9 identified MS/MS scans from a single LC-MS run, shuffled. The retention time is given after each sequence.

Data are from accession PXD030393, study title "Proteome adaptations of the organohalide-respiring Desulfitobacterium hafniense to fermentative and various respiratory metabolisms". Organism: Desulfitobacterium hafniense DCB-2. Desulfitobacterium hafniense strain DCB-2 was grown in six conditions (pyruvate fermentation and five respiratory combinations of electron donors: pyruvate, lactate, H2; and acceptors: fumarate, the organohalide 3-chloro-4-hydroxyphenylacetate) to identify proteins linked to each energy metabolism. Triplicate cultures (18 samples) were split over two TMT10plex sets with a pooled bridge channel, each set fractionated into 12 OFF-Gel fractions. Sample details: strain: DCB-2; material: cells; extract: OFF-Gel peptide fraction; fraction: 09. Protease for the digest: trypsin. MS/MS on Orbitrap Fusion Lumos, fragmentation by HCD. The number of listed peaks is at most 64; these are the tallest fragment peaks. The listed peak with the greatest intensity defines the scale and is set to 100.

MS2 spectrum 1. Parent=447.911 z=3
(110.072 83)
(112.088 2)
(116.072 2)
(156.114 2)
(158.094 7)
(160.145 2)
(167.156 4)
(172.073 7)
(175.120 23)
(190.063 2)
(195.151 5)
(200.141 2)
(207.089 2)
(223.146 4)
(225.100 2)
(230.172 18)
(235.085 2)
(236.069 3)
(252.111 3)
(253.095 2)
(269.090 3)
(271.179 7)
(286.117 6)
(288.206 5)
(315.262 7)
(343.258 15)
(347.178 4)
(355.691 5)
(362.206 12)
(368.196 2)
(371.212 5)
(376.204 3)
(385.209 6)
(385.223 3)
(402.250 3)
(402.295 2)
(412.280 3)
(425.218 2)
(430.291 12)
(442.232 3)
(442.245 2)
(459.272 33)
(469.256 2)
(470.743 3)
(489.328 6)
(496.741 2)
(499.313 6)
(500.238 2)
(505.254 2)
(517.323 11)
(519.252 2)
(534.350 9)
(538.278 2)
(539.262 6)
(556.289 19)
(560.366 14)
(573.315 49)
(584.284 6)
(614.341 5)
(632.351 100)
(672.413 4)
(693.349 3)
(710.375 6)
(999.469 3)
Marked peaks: 175.120: y1 | 288.206: y2 | 402.250: y3 | 459.272: y4 | 573.315: y5 | 710.375: y6 | 355.691: y6^2+ | 999.469: y9 | 500.238: y9^2+ | 343.258: b1 | 430.291: b2 | 517.323: b3 | 632.351: b4 | 385.209: b5^2+ | 442.232: b6^2+ | 470.743: b7^2+ | 158.094: y1-17 | 271.179: y2-17 | 385.223: y3-17 | 442.245: y4-17 | 556.289: y5-17 | 693.349: y6-17 | 347.178: y6-17^2+ | 412.280: b2-18 | 499.313: b3-18 | 614.341: b4-18 | 376.204: b5-18^2+ | 519.252: b8-17^2+ | 315.262: a1 | 402.295: a2 | 489.328: a3 | 172.073: int. NG | 225.100: int. DH-28 | 252.111: int. HN | 253.095: int. DH | 286.117: int. NGN | 110.072: H immonium | 112.088: R-17 immonium | 230.172: cleaved tag
Putative peptide: (+229.16)-LSSDHNGNLR - confident
Recorded at 48.4 min

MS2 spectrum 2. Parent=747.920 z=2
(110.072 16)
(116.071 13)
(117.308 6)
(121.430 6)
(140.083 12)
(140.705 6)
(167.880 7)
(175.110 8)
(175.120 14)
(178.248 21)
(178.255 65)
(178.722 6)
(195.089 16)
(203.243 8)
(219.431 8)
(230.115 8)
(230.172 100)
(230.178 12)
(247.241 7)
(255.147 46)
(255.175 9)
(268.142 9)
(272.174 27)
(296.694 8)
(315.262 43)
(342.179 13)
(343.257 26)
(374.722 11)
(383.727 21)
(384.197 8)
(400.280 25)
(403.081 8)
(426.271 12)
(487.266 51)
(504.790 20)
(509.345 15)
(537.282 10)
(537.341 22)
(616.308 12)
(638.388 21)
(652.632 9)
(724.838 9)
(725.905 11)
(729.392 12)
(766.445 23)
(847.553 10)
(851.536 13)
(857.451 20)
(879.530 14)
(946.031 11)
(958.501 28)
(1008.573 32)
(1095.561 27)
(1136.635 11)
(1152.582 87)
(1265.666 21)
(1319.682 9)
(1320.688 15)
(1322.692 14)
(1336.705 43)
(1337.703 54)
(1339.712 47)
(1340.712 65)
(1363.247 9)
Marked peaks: 175.120: y1 | 272.174: y2 | 487.266: y4 | 616.308: y5 | 729.392: y6 | 857.451: y7 | 958.501: y8 | 1095.561: y9 | 1152.582: y10 | 343.257: b1 | 400.280: b2 | 537.341: b3 | 638.388: b4 | 766.445: b5 | 383.727: b5^2+ | 879.530: b6 | 1008.573: b7 | 504.790: b7^2+ | 1136.635: b8 | 255.147: y2-17 | 342.179: y3-17 | 374.722: b5-18^2+ | 315.262: a1 | 509.345: a3 | 851.536: a6 | 195.089: int. GH | 230.115: int. TQ | 110.072: H immonium | 230.172: cleaved tag
Putative peptide: (+229.16)-IGHTQIEQSPR - confident
Recorded at 53.9 min

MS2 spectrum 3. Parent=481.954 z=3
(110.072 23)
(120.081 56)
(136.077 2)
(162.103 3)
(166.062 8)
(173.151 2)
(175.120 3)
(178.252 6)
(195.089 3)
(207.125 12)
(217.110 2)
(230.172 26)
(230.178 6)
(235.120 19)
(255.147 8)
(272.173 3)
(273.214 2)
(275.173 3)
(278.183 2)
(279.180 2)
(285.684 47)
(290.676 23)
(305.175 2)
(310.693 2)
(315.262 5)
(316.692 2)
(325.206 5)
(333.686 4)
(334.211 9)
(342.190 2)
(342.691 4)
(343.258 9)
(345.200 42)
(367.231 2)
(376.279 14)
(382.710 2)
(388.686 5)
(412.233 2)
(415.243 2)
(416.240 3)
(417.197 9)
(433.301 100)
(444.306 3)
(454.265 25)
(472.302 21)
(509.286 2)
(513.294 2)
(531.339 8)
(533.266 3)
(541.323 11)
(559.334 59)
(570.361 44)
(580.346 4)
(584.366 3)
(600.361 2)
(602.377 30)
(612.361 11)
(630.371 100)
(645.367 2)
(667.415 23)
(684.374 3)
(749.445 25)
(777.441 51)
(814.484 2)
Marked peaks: 376.279: y1 | 433.301: y2 | 570.361: y3 | 285.684: y3^2+ | 667.415: y4 | 334.211: y4^2+ | 814.484: y5 | 343.258: b1 | 472.302: b2 | 559.334: b3 | 630.371: b4 | 777.441: b5 | 541.323: b3-18 | 612.361: b4-18 | 315.262: a1 | 444.306: a2 | 531.339: a3 | 602.377: a4 | 749.445: a5 | 195.089: int. HG | 207.125: int. PH-28 | 235.120: int. PH | 110.072: H immonium | 120.081: F immonium | 230.172: cleaved tag
Putative peptide: (+229.16)-IESAFPHGK(+229.16) - confident
Recorded at 73.3 min

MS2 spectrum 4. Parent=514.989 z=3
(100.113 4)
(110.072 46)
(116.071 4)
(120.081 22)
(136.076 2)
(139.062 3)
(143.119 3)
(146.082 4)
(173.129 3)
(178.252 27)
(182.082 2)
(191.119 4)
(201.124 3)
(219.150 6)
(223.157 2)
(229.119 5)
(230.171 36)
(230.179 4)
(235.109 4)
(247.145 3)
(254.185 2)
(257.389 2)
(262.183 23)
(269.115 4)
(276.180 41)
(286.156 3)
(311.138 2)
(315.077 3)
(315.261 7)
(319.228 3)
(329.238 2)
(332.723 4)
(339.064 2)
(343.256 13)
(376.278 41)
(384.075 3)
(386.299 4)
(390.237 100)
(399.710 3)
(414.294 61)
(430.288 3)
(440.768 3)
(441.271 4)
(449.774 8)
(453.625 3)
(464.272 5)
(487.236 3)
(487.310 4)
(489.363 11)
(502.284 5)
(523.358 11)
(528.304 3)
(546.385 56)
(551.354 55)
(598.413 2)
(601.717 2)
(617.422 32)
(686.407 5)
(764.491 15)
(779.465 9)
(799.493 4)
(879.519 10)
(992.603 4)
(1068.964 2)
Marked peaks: 376.278: y1 | 489.363: y2 | 546.385: y3 | 617.422: y4 | 764.491: y5 | 879.519: y6 | 992.603: y7 | 343.256: b1 | 414.294: b2 | 551.354: b3 | 276.180: b3^2+ | 332.723: b4^2+ | 779.465: b5 | 390.237: b5^2+ | 315.261: a1 | 386.299: a2 | 523.358: a3 | 201.124: int. LD-28 | 229.119: int. LD | 110.072: H immonium | 120.081: F immonium | 230.171: cleaved tag
Putative peptide: (+229.16)-IAHLDFAGLK(+229.16) - confident
Recorded at 94.7 min

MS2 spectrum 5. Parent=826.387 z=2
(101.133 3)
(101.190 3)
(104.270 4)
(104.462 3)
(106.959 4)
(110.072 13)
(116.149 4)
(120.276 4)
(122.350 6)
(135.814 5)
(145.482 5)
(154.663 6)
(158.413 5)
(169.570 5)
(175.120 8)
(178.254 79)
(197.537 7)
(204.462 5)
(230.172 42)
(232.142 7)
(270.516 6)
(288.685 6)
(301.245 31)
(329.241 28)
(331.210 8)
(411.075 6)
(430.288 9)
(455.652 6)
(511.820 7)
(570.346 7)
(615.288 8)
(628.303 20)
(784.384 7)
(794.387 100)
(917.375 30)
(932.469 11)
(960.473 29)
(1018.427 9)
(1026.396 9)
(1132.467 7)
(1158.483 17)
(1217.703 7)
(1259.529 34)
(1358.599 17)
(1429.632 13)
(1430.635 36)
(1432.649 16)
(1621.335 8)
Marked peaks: 175.120: y1 | 232.142: y2 | 331.210: y3 | 628.303: y5 | 917.375: y7 | 1018.427: y8 | 329.241: b1 | 430.288: b2 | 1158.483: y10-64 | 1259.529: y11-64 | 570.346: b4-64 | 960.473: b7-64 | 301.245: a1 | 794.387: parent-64^2+ | 110.072: H immonium | 230.172: cleaved tag
Putative peptide: (+229.16)-VTGM(+15.99)TC(+57.02)EHC(+57.02)VGR - confident
Recorded at 46.6 min

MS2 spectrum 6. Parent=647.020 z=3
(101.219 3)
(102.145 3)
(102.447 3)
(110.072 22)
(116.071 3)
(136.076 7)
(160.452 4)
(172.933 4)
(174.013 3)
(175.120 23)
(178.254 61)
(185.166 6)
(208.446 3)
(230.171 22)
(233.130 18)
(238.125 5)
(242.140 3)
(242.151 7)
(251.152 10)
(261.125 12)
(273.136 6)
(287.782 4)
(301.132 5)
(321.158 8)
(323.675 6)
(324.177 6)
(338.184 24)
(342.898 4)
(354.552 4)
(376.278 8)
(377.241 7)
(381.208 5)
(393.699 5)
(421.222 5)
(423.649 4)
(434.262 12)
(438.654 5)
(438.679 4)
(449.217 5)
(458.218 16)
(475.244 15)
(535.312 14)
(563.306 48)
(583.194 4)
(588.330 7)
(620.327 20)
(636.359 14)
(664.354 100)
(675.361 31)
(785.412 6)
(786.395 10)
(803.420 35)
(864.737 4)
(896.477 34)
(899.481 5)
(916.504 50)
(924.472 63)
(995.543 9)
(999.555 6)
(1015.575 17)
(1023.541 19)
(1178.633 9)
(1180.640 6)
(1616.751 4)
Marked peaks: 175.120: y1 | 338.184: y2 | 475.244: y3 | 238.125: y3^2+ | 588.330: y4 | 675.361: y5 | 803.420: y6 | 916.504: y7 | 1015.575: y8 | 1178.633: y9 | 377.241: b1 | 434.262: b2 | 563.306: b3 | 664.354: b4 | 924.472: b6 | 1023.541: b7 | 321.158: y2-17 | 458.218: y3-17 | 785.412: y6-18 | 786.395: y6-17 | 393.699: y6-17^2+ | 899.481: y7-17 | 535.312: a3 | 636.359: a4 | 896.477: a6 | 995.543: a7 | 233.130: int. PY-28 | 242.151: int. LQ | 251.152: int. LH | 261.125: int. PY | 273.136: int. HY-28 | 301.132: int. HY | 110.072: H immonium | 136.076: Y immonium | 230.171: cleaved tag
Putative peptide: (+229.16)-FGETPYVLQSLHYR - confident
Recorded at 95.8 min

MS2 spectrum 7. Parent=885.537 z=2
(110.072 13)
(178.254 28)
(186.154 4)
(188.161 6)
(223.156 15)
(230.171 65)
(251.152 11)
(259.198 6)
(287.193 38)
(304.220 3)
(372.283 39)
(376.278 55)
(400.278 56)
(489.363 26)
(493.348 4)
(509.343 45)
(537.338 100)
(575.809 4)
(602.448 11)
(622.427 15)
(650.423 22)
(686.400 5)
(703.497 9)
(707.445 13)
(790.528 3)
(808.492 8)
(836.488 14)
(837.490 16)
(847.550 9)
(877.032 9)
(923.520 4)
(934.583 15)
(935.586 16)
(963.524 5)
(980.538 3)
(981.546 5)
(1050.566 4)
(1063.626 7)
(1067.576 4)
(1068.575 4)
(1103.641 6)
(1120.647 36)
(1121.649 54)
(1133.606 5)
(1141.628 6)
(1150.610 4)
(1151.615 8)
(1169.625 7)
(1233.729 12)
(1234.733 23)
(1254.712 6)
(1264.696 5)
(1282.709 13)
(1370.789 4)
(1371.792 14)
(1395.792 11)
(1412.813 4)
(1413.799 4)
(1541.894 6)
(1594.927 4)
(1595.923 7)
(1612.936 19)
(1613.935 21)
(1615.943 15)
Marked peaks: 376.278: y1 | 489.363: y2 | 602.448: y3 | 703.497: y4 | 790.528: y5 | 847.550: y6 | 934.583: y7 | 1063.626: y8 | 1120.647: y9 | 1233.729: y10 | 1370.789: y11 | 287.193: b1 | 400.278: b2 | 537.338: b3 | 650.423: b4 | 707.445: b5 | 836.488: b6 | 923.520: b7 | 980.538: b8 | 1067.576: b9 | 1150.610: b10-18 | 575.809: b10-18^2+ | 259.198: a1 | 372.283: a2 | 509.343: a3 | 622.427: a4 | 808.492: a6 | 223.156: int. LH-28 | 251.152: int. LH | 110.072: H immonium | 230.171: cleaved tag | 935.586: y7 isotope | 1068.575: b9 isotope
Putative peptide: (+229.16)-GLHIGESGSTLLK(+229.16) - confident
Recorded at 83.2 min

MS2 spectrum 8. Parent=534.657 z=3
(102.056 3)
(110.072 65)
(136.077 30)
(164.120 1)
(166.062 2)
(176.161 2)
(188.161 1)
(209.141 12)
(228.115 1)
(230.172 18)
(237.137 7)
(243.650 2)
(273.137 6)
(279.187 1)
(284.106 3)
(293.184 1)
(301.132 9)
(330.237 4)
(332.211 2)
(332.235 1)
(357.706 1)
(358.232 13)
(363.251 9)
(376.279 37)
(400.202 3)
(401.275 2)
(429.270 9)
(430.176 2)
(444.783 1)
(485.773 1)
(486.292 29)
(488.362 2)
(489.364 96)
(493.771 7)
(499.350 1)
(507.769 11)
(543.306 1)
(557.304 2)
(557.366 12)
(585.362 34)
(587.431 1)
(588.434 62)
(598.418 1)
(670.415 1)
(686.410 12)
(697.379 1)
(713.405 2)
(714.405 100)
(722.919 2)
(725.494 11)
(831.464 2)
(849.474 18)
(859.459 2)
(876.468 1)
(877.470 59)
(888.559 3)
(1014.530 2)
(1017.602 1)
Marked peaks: 376.279: y1 | 489.364: y2 | 588.434: y3 | 725.494: y4 | 363.251: y4^2+ | 888.559: y5 | 444.783: y5^2+ | 1017.602: y6 | 358.232: b1 | 429.270: b2 | 486.292: b3 | 585.362: b4 | 714.405: b5 | 877.470: b6 | 1014.530: b7 | 507.769: b7^2+ | 557.304: b8^2+ | 697.379: b5-17 | 859.459: b6-18 | 330.237: a1 | 401.275: a2 | 557.366: a4 | 686.410: a5 | 849.474: a6 | 209.141: int. HV-28 | 237.137: int. HV | 273.137: int. YH-28 | 301.132: int. YH | 400.202: int. YHV | 430.176: int. EYH | 102.056: E immonium | 110.072: H immonium | 136.077: Y immonium | 230.172: cleaved tag
Putative peptide: (+229.16)-QAGVEYHVLK(+229.16) - confident
Recorded at 70.4 min

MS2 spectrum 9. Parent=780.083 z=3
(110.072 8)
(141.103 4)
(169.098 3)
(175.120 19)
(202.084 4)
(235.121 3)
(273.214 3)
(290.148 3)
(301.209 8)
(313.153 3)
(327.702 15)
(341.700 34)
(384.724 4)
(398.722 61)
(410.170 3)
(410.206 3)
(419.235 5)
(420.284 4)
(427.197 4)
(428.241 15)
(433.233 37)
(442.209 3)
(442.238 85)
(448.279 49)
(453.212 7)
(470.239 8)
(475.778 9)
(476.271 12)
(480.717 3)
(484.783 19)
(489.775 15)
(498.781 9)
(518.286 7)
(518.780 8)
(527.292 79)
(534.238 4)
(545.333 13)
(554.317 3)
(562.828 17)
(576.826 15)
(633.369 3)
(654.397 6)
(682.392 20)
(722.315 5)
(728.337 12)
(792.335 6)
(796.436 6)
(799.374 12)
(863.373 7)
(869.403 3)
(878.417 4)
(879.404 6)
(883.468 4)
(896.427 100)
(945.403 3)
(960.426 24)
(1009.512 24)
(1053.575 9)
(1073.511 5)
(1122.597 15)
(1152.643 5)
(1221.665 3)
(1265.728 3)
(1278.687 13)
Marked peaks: 175.120: y1 | 290.148: y2 | 534.238: y4 | 792.335: y7 | 863.373: y8 | 960.426: y9 | 480.717: y9^2+ | 1073.511: y10 | 301.209: b1 | 448.279: b2 | 545.333: b3 | 682.392: b4 | 341.700: b4^2+ | 796.436: b5 | 398.722: b5^2+ | 883.468: b6 | 442.238: b6^2+ | 498.781: b7^2+ | 1053.575: b8 | 527.292: b8^2+ | 1152.643: b9 | 576.826: b9^2+ | 1265.728: b10 | 633.369: b10^2+ | 470.239: y4-64 | 728.337: y7-64 | 799.374: y8-64 | 896.427: y9-64 | 1009.512: y10-64 | 1122.597: y11-64 | 1221.665: y12-64 | 1278.687: y13-64 | 433.233: b6-18^2+ | 489.775: b7-18^2+ | 518.286: b8-18^2+ | 518.780: b8-17^2+ | 273.214: a1 | 420.284: a2 | 654.397: a4 | 141.103: int. PA-28 | 169.098: int. PA | 202.084: int. NS | 235.121: int. PH | 313.153: int. PAGS | 427.197: int. PAGSN | 110.072: H immonium
Putative peptide: (+229.16)-AFPHNSIGVILPAGSNPM(+15.99)DR - confident
Recorded at 88.2 min